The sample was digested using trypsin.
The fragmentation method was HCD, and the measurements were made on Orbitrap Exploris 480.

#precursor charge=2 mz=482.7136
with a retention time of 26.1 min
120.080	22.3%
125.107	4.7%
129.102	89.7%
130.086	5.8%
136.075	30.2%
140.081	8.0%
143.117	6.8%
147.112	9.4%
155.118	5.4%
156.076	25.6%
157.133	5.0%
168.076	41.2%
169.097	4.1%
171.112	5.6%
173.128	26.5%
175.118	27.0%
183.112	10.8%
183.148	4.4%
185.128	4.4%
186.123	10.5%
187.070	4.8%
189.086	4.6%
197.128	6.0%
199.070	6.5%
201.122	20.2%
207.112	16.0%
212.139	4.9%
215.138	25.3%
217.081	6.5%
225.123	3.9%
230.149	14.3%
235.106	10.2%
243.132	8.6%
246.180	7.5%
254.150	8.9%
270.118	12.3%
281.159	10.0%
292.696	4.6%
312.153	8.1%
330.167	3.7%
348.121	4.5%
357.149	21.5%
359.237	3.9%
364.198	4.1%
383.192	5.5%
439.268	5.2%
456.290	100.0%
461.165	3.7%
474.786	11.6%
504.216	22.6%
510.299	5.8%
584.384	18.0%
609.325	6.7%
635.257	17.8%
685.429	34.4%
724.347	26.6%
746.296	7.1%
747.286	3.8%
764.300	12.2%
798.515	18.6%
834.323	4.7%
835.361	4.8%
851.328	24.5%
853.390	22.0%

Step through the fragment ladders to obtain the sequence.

The precursor at m/z 482.7136 with charge 2+ has a neutral mass of 963.413 Da.

y series (read from the C-terminus; start 19.018, water plus a proton):
y1 156.076: +137.058 = H
y2 270.118: +114.042 = N
y3 357.149: +87.031 = S
y4 504.216: +147.067 = F
y5 635.257: +131.041 = M
y6 764.300: +129.043 = E
y7 851.328: +87.028 = S
From the last y ion up to MH+: 113.09 = L/I

b series | from N-terminus | start H+ (1.007):
b2 201.122: +200.115 = a gap consistent with L/I + S, or T + V
b3 330.167: +129.045 = E

Peptide: LSEMFSNH | calculated mass: 963.412 Da. Note that the steps do not separate L from I.

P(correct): 0.99
Fragment matches: y1 at 156.076, y2 at 270.118, y3 at 357.149, y4 at 504.216, y5 at 635.257, y6 at 764.300, y7 at 851.328, b2 at 201.122, b3 at 330.167, b2-H2O at 183.112, b3-H2O at 312.153, a2 at 173.128, int. SEM at 348.121, imm(F) at 120.080